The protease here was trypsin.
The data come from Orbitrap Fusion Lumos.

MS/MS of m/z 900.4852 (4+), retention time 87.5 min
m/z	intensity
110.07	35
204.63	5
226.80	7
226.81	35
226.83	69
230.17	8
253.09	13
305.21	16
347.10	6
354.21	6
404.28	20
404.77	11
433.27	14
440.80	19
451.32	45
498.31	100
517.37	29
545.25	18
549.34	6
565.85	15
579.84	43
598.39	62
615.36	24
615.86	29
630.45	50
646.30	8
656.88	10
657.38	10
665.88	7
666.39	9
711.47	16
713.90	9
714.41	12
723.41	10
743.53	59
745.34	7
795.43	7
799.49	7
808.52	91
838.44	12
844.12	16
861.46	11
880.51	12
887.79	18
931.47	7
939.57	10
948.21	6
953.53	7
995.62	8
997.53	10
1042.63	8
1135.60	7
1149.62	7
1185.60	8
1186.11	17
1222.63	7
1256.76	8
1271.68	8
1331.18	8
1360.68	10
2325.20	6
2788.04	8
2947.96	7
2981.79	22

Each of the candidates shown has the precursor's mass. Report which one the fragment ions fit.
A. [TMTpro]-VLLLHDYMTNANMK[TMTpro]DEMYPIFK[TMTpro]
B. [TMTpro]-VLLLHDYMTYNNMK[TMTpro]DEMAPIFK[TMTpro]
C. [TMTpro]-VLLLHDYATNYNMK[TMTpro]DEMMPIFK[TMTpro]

Best fit: C

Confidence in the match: 0.99
Explained peaks: 451.32 y1; 598.39 y2; 711.47 y3; 808.52 y4; 404.77 y4^2; 939.57 y5; 404.28 b1; 517.37 b2; 630.45 b3; 743.53 b4; 440.80 b5^2; 995.62 b6; 498.31 b6^2; 579.84 b7^2; 615.36 b8^2; 665.88 b9^2; 861.46 b12^2; 656.88 b9-H2O^2; 713.90 b10-H2O^2; 795.43 b11-H2O^2; 253.09 int HD; 110.07 Imm-H; 305.21 whole tag; 615.86 b8^2 isotope; 657.38 b9-H2O^2 isotope; 666.39 b9^2 isotope; 714.41 b10-H2O^2 isotope